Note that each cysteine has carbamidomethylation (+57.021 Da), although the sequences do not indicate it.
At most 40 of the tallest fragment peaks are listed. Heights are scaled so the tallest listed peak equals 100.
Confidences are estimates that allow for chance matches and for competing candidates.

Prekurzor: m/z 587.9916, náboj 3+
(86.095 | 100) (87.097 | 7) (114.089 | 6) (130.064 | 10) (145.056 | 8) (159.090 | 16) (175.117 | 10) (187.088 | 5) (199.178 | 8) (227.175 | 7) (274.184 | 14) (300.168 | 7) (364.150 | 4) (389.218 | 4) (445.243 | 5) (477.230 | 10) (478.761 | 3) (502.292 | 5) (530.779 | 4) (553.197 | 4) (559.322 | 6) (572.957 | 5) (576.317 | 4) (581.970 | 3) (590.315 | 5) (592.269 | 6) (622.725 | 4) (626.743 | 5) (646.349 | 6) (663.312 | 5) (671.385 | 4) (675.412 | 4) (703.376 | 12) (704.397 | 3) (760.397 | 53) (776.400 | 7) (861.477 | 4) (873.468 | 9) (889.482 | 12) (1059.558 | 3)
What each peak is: {"y1": 175.117, "y2": 274.184, "y3": 389.218, "y4": 502.292, "y5": 559.322, "y6": 646.349, "y7": 703.376, "y8": 760.397, "y9": 873.468, "y10": 1059.558, "b2": 227.175, "b5": 590.315, "b7": 889.482, "a2": 199.178, "internal IW": 300.168, "internal AEY": 364.150, "internal YIWI": 576.317, "immonium L/I": 86.095, "immonium W": 159.090, "immonium L/I+i": 87.097}
Possible sequences:
1. IIAEYIWIGGSGLDVR (90%)
2. IIAEYIWIGGSGIDVR (5%)
Modifications: none; Formula: C82H128N20O23; Theoretical neutral mass: 1760.9461 Da; Intensity explained: 74%; Bonds covered: 12 of 15; Observed mass: 1760.953 Da

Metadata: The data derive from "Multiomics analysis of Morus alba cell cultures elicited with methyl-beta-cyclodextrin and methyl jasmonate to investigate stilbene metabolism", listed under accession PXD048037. Species sampled: Morus alba. Experimental condition: material: suspension culture cells; extract: total protein, phenol extraction, tryptic digest. The proteins underwent trypsin digestion. MS2 spectra: CID, acquired on 6550 iFunnel Q-TOF LC/MS.